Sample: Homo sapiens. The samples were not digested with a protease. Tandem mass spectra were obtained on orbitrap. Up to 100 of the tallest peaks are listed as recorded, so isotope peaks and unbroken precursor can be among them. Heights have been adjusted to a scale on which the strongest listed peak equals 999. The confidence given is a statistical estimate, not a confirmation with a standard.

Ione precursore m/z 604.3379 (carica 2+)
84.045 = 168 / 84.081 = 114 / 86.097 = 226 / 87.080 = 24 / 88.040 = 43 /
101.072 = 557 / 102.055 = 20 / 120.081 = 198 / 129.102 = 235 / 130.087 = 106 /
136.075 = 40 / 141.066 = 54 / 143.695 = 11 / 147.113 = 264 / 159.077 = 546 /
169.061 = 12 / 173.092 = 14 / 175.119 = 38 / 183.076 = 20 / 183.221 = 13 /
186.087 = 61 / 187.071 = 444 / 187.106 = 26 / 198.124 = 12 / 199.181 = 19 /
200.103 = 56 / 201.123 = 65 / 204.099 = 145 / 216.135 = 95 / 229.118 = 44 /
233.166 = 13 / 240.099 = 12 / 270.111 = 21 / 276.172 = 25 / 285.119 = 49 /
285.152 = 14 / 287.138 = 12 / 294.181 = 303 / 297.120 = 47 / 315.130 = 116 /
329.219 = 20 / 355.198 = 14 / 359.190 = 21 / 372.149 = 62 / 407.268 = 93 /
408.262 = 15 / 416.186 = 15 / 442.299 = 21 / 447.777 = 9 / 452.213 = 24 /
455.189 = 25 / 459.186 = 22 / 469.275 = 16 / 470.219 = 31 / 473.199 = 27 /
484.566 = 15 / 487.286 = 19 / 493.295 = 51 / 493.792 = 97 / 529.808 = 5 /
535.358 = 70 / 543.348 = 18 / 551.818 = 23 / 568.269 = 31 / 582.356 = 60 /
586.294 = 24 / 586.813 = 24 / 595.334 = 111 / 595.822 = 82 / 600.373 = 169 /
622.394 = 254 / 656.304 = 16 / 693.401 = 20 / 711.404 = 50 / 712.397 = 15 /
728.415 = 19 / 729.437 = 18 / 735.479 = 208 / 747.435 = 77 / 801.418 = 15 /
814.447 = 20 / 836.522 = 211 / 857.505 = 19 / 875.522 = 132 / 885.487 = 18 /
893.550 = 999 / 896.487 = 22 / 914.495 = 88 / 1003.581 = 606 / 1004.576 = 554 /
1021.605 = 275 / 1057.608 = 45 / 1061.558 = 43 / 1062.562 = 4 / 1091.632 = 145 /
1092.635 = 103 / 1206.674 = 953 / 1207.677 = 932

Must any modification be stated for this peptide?
No reportable modification.

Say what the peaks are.
147.11: y1, 294.18: y2, 407.27: y3, 535.36: y4, 622.39: y5, 735.48: y6, 836.52: y7, 893.55: y8, 1021.61: y9, 187.07: b2, 315.13: b3, 372.15: b4, 473.20: b5, 801.42: b8, 914.50: b9, 1061.56: b10, 129.10: y1-H2O, 130.09: y1-NH3, 276.17: y2-H2O, 1003.58: y9-H2O, 169.06: b2-H2O, 297.12: b3-H2O, 455.19: b5-H2O, 568.27: b6-H2O, 896.49: b9-H2O, 88.04: a1, 159.08: a2, 287.14: a3, 595.33: precursor-H2O^2+, 595.82: precursor-NH3^2+, 1207.68: precursor, 186.09: int. QG, 198.12: int. SK-H2O, 200.10: int. AQ, 201.12: int. LS, 216.14: int. SK, 329.22: int. LSK, 359.19: int. GTLS, 442.30: int. LSKI, 84.05: Imm-Q-NH3, 84.08: Imm-K-NH3, 86.10: Imm-L/I, 101.07: Imm-Q, 120.08: Imm-F, 1004.58: y9-H2O M+1, 1062.56: b10 M+1

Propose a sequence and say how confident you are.
DAQGTLSKIFK (0.99)

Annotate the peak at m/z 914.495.
For m/z 914.495, the assignment is b9: the first 9 residues (DAQGTLSKI), charge 1+.

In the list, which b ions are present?
b2, b3, b4, b5, b8, b9 and b10.